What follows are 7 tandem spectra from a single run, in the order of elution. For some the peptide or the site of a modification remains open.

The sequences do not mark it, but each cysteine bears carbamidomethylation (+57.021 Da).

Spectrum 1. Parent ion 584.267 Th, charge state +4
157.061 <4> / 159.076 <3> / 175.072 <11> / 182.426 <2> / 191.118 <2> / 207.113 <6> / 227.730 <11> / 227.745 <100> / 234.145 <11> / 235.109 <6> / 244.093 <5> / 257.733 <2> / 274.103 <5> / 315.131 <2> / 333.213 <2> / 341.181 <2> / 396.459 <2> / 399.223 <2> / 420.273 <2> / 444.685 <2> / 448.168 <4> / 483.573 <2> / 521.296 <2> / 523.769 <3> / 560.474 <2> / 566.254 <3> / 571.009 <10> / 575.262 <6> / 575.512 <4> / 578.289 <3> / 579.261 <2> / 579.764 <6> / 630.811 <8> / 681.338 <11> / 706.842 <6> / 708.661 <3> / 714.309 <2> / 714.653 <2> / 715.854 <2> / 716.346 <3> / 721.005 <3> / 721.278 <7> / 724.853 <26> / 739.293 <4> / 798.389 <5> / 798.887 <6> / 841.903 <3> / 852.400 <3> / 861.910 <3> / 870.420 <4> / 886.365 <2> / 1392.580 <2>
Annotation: b2-18 157.061, b2 175.072, y2 234.145, b3-18 244.093, internal SAD 274.103, b4-18 315.131, y3 333.213, b5 448.168, y14^3 483.573, y5 521.296, y11-18^2 578.289, precursor-18^4 579.764, y12^2 630.811, y13^2 681.338, y14-18^2 715.854, y14-17^2 716.346, b8-18 721.278, y14^2 724.853, b8 739.293, y15^2 798.389, y15^2 iso1 798.887, y16^2 841.903, y17-17^2 861.910, y17^2 870.420, b9 886.365
Possible sequences:
* SSSADFGSFSTSQSHQTASTVSK, almost certain, 99%

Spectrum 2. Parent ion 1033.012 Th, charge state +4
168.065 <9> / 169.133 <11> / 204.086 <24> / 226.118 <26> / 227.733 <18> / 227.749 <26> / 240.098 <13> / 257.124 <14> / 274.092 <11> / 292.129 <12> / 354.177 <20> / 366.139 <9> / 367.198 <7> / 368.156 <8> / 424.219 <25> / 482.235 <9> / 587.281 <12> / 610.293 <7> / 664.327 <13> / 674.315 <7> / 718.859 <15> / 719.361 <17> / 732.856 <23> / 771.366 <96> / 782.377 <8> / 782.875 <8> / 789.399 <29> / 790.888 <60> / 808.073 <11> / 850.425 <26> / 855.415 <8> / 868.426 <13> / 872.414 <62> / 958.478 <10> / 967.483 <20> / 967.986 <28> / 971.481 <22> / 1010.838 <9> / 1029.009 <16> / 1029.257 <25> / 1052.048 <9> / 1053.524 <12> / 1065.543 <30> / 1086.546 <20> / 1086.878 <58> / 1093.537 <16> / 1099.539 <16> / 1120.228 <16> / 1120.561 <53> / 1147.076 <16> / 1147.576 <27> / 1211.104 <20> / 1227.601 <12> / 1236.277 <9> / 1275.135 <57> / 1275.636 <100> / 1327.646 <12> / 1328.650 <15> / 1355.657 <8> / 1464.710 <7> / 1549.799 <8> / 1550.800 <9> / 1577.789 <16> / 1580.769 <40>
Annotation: internal QP 226.118, internal QQ 257.124, internal YQ 292.129, internal QQP 354.177, y3 367.198, y4 424.219, internal QQQP 482.235, y5 587.281, internal PQQQQ 610.293, b11^2 664.327, y6 674.315, b12^2 732.856, y7 771.366, y14-17^2 782.377, y14-17^2 iso1 782.875, b13^2 789.399, y14^2 790.888, b22^3 850.425, b7 868.426, y8 872.414, b17-18^2 958.478, b17^2 967.483, b17^2 iso1 967.986, y9 971.481, b26^3 1010.838, b27^3 1053.524, b19^2 1065.543, b28^3 1086.546, b28^3 iso1 1086.878, b9 1093.537, y10 1099.539, b29^3 1120.228, b29^3 iso1 1120.561, b20^2 1147.076, b20^2 iso1 1147.576, b21^2 1211.104, y11 1227.601, b22^2 1275.135, b22^2 iso1 1275.636, b11 1327.646, b11 iso1 1328.650, y12 1355.657, b12 1464.710, a13 1549.799, a13 iso1 1550.800, b13 1577.789, y14 1580.769
Possible sequences:
* RPTEQQQPQPHHIPTSAPVYQQPQQQQVTPSYGGYK, almost certain, 99%

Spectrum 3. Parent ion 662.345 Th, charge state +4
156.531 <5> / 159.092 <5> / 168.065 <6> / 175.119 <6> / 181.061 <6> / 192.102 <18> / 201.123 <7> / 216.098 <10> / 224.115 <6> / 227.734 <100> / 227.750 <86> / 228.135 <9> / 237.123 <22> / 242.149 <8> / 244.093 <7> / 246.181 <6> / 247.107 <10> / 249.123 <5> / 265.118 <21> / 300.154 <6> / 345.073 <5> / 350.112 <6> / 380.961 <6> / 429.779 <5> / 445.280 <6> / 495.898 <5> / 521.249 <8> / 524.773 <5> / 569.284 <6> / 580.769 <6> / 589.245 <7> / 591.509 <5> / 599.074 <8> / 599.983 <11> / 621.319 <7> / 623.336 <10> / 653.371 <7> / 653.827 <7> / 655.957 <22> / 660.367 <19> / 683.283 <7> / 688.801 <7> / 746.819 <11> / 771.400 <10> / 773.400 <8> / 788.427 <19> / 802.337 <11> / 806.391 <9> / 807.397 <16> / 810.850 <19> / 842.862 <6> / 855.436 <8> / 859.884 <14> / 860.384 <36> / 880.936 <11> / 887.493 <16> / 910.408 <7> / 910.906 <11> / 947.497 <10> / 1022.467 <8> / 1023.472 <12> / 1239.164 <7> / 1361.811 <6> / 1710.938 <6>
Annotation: y2 246.181, b3 300.154, y4 445.280, y6 660.367, y7-17 771.400, y7 788.427, b16-18^2 807.397, y8 887.493
Possible sequences:
* ADIQSSSTTKPDILSSQVQSQAQVK, highly likely, 90%

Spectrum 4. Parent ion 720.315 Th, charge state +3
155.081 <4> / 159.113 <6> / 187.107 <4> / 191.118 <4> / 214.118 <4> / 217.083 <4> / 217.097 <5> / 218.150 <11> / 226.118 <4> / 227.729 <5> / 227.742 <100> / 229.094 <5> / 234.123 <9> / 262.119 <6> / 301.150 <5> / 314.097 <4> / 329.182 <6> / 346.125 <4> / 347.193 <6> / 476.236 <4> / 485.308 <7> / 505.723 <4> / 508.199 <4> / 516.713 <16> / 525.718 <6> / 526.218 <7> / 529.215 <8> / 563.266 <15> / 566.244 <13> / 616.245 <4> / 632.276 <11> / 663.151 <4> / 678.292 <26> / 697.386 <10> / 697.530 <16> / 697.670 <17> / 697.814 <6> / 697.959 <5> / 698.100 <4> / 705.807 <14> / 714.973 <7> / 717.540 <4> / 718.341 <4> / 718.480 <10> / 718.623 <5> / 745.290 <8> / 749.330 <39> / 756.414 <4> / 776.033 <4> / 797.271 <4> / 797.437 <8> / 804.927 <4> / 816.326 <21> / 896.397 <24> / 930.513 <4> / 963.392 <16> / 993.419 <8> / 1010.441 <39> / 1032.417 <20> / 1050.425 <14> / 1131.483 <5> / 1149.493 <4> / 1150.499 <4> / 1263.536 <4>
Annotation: internal SV-28 159.113, internal SV 187.107, internal VN 214.118, internal SE 217.083, y2 218.150, b2 229.094, internal NF-28 234.123, internal NF 262.119, internal SVN 301.150, y3-18 329.182, internal SEE 346.125, y3 347.193, y4 476.236, y9^2 505.723, b9-18^2 516.713, b9^2 525.718, b9^2 iso1 526.218, b4 529.215, y5 563.266, b10-18^2 566.244, b5 616.245, b11^2 632.276, y6 678.292, b12^2 705.807, b6 745.290, y7 749.330, b7 816.326, y8 896.397, b8 963.392, y9-17 993.419, y9 1010.441, b9-18 1032.417, b9 1050.425, b10-18 1131.483, b10 1149.493, b10 iso1 1150.499, b11 1263.536
Possible sequences:
* NNYHSEAFSVNFADSEEAK, almost certain, 99%

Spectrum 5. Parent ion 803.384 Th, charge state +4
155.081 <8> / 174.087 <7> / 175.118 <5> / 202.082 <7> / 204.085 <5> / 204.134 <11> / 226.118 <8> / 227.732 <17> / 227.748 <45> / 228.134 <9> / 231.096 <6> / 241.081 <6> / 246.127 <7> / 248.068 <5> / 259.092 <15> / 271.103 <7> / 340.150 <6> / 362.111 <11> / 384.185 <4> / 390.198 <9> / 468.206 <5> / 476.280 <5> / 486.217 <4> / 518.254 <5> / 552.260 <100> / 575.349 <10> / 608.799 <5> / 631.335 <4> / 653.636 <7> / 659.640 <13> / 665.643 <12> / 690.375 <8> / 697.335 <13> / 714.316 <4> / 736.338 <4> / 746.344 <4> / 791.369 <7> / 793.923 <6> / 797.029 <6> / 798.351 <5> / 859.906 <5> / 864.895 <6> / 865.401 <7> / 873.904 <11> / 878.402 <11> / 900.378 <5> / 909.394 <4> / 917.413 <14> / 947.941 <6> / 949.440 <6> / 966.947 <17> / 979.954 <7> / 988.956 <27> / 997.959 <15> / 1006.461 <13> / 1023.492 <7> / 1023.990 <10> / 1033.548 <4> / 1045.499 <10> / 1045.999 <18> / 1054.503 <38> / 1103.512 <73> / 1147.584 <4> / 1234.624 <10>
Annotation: internal PG 155.081, y2 204.134, internal PGA 226.118, internal VQ 228.134, a2 231.096, b2-18 241.081, internal SC 248.068, b2 259.092, b3-18 340.150, y4 390.198, b4-18 468.206, b4 486.217, y5 518.254, y11^2 552.260, y12^2 608.799, y6 631.335, b18^3 665.643, y7 791.369, y17-18^2 859.906, b16-18^2 864.895, b16-18^2 iso1 865.401, b16^2 873.904, y8 878.402, y9 949.440, b18-18^2 988.956, b18^2 997.959, y10 1006.461, b19-18^2 1045.499, b19-17^2 1045.999, b19^2 1054.503, y11 1103.512
Possible sequences:
* EEVQITQVHSHEGSGQFTLPGASCLQGEGK, highly likely, 90%
Probably co-isolated: NSCIVCNMGHSNTEIDVTSLR/3 at m/z 803.03, with y1 175.118, b2 202.082, b3 362.111, y4 476.280, y5 575.349, y6 690.375, y9 1033.548, y11 1234.624

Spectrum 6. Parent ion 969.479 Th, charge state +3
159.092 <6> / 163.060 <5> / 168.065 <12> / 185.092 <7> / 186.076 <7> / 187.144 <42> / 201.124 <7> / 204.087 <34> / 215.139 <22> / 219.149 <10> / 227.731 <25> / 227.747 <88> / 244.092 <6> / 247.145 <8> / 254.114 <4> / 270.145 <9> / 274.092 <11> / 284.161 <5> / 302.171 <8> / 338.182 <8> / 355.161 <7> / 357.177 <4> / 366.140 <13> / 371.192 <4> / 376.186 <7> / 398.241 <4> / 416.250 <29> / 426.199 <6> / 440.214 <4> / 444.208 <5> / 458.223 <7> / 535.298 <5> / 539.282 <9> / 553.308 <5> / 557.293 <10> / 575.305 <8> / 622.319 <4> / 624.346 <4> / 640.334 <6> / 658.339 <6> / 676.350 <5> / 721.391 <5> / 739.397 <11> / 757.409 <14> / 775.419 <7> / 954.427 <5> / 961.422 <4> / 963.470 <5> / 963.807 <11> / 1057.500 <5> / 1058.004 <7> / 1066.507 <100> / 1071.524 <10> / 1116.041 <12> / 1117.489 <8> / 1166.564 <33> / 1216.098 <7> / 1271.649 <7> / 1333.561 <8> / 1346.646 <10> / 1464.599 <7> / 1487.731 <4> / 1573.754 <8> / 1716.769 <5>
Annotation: imm(W) 159.092, b6-18 557.293, b6 575.305, y5-18 658.339, y5 676.350, precursor-18^3 963.470, precursor-17^3 963.807, b22^2 1116.041, b23^2 1166.564
Possible sequences:
* VSSVTTGKENTMGISVGQELPDTQNWK, about even, 60%
* none of these, about even, 40%
Probably co-isolated: FVEVMSEYNATQSDYR/2 at m/z 969.93, with b2 247.145, y2 338.182, b3 376.186, y8 954.427, y9 1117.489, y11 1333.561, y12 1464.599

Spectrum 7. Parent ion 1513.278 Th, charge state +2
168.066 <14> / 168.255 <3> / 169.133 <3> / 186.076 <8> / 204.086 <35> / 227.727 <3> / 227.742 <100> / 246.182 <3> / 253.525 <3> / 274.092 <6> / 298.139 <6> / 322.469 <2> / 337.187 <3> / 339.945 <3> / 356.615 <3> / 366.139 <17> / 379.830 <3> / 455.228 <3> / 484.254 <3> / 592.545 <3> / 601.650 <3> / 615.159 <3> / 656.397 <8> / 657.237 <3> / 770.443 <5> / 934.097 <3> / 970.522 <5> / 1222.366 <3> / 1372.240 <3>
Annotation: y2 246.182, y6 656.397, y7 770.443, y9 970.522
Possible sequences:
* SFQGPVLIGSSQGGVNIEDVAAENPEAIVK, about even, 60%
* none of these, about even, 40%

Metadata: Proteolysis: trypsin. The peptide ions were fragmented by HCD.